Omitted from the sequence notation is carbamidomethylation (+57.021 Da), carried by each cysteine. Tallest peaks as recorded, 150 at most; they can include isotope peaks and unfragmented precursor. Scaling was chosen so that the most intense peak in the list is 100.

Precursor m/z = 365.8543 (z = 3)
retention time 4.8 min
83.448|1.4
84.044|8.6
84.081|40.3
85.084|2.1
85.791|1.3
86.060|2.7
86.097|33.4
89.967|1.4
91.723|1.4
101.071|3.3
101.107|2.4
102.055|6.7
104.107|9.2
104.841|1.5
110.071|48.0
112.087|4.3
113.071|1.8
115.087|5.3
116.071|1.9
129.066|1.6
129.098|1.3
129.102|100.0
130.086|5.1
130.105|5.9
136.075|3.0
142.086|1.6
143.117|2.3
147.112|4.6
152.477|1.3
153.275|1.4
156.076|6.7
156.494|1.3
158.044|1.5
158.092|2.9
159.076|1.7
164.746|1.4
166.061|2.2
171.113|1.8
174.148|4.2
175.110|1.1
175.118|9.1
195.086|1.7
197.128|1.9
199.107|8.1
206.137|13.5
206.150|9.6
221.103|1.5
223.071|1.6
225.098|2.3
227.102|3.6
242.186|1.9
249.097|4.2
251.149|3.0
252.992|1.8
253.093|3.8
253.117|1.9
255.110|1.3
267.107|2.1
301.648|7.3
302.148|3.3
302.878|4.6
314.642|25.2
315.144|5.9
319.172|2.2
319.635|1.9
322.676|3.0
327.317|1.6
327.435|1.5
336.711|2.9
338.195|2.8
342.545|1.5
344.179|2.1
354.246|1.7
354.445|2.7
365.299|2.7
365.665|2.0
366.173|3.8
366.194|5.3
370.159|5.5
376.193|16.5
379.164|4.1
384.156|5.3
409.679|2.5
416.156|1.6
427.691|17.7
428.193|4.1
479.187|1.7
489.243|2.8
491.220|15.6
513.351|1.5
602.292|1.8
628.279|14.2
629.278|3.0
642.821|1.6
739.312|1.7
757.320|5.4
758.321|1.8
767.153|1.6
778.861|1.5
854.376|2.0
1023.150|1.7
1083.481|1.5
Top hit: LKPEHDGGSR
Confidence: confident, 99%
Monoisotopic mass: 1094.5469 Da; Error: -5.3 ppm; Backbone bonds with an ion: 7 of 9; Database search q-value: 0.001; Species: Mus musculus; Precursor neutral mass: 1094.541 Da
Assigned peaks:
imm. E-H2O 84.044
imm. K-NH3 84.081
imm. K-NH3 iso1 85.084
imm. L/I 86.097
imm. K 101.107
imm. E 102.055
imm. H 110.071
imm. R-NH3 112.087
y1-NH3 158.092
y1 175.118
b2 242.186
y6^2 314.642
y6^2 iso1 315.144
y3 319.172
y7-H2O^2 370.159
y4 376.193
y7^2 379.164
y8^2 427.691
y8^2 iso1 428.193
int(PEHD) 479.187
y5 491.220
y6 628.279
y6 iso1 629.278
y7-H2O 739.312
y7 757.320
y7 iso1 758.321
y8 854.376

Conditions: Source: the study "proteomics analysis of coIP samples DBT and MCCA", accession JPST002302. The analysed material came from Mus musculus. Experimental condition: genotype: wild type; treatment: anti-MCCA antibody pull-down. Proteins were proteolysed with trypsin. Instrument used: Q Exactive. Fragmentation used: HCD.